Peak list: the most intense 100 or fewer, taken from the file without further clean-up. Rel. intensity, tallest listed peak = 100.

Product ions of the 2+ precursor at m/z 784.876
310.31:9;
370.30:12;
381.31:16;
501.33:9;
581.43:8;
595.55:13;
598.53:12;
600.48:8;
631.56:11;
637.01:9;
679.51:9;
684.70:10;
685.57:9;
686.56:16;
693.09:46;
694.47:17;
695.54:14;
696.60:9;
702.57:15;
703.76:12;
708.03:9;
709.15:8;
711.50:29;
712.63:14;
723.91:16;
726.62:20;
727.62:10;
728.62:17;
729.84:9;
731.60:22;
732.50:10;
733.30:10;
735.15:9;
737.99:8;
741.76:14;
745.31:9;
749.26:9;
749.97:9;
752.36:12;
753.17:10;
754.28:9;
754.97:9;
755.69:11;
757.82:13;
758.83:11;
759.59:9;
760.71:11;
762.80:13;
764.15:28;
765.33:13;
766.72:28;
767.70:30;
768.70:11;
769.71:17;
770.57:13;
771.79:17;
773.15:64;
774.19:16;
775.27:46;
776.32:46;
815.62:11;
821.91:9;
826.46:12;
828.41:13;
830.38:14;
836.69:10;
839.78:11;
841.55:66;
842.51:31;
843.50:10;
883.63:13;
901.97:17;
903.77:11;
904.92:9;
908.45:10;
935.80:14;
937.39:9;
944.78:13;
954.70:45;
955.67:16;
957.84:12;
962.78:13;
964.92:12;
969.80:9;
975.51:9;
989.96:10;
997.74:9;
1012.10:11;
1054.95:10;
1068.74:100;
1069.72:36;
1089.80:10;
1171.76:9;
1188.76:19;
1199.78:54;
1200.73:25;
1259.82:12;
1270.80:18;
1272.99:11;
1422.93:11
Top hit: ALNAMNLDMDVAYK, almost certain
Mods: none; Molecular formula: C67H109N17O22S2; Intensity explained: 37%; Bond coverage: 11 of 13
Peak assignments: 310.31 = y2, 370.30 = b4, 381.31 = y3, 501.33 = b5, 595.55 = y5, 598.53 = b6-NH3, 600.48 = y10++, 693.09 = y12++, 726.62 = y6, 727.62 = y6 M+1, 728.62 = b7, 841.55 = y7, 842.51 = y7 M+1, 954.70 = y8, 955.67 = y8 M+1, 1068.74 = y9, 1069.72 = y9 M+1, 1171.76 = b11-NH3, 1188.76 = b11, 1199.78 = y10, 1200.73 = y10 M+1, 1259.82 = b12, 1270.80 = y11, 1422.93 = b13

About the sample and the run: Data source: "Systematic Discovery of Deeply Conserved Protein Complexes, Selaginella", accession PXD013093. The specimen is from Selaginella moellendorffii. Experimental condition: run type: fraction series; material: green tissue; extract: native protein extract, size exclusion chromatography; fraction: SEC fraction 26. The enzyme used for digestion was trypsin. MS/MS acquired on Orbitrap Fusion Lumos. Low-resolution MS/MS; allow 0.5 m/z on fragment masses.